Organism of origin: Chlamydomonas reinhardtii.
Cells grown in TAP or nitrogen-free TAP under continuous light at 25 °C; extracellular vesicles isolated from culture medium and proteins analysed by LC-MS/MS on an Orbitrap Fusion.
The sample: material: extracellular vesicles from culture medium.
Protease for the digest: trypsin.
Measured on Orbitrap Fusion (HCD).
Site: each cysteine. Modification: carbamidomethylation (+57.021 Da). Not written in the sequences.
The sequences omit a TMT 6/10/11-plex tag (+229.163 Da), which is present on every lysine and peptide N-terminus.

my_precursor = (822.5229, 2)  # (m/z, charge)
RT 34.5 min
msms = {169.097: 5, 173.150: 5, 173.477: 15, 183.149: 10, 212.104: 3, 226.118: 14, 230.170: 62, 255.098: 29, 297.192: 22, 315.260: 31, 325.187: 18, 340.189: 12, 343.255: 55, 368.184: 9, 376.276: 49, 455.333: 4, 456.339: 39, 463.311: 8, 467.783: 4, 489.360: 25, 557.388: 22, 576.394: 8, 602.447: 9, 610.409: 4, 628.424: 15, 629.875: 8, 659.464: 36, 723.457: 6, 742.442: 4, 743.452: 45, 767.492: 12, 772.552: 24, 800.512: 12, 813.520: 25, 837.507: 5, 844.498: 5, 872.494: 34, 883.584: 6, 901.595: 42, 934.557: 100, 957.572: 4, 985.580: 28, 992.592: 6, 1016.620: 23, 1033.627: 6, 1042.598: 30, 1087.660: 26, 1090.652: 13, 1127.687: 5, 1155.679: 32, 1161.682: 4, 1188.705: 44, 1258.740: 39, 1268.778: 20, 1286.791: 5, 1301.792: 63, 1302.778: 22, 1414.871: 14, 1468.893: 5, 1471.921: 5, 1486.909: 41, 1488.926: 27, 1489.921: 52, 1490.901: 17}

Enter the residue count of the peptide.
Its length is 11 residues.

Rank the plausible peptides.
ILTADELGLLK
Match confidence: 99%

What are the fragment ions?
* 376.276 = y1
* 489.360 = y2
* 602.447 = y3
* 659.464 = y4
* 772.552 = y5
* 901.595 = y6
* 1016.620 = y7
* 1087.660 = y8
* 1188.705 = y9
* 1301.792 = y10
* 343.255 = b1
* 456.339 = b2
* 557.388 = b3
* 628.424 = b4
* 743.452 = b5
* 872.494 = b6
* 985.580 = b7
* 1042.598 = b8
* 1155.679 = b9
* 1268.778 = b10
* 883.584 = y6-H2O
* 610.409 = b4-H2O
* 315.260 = a1
* 844.498 = a6
* 1127.687 = a9
* 813.520 = p-H2O 2+
* 230.170 = cleaved tag

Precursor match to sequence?
The calculated m/z is 822.5210, so the error is +2.3 ppm.

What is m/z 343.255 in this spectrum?
The peak at m/z 343.255 is the ion b1, which here means the first residue (I), charge 1+.

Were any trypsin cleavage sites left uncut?
It has none.